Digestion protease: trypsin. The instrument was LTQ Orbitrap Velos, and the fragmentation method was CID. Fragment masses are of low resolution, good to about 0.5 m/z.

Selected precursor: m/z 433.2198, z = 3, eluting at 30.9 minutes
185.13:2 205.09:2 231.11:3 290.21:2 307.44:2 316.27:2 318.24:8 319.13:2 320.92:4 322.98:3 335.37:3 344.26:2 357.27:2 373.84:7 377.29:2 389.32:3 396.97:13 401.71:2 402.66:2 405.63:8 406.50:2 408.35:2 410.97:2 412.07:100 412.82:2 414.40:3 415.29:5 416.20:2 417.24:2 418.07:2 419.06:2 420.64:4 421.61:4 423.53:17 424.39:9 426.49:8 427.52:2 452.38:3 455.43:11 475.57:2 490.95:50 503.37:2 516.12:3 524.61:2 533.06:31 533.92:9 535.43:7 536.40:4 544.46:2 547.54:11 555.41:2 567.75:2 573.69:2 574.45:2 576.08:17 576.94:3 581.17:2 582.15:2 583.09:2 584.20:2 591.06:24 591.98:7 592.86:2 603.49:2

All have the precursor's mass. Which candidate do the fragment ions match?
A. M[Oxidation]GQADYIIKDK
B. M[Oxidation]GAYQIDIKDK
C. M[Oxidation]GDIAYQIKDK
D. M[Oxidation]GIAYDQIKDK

Candidate D. Matches among the b and y ions: 4 for A, 4 for B, 5 for C and 10 for D.

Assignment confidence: very strong, 99%
Fragment assignments: 205.09 is b2; 318.24 is b3; 455.43 is y7++; 490.95 is y8++; 503.37 is y4; 547.54 is y9++; 576.08 is y10++ or b10++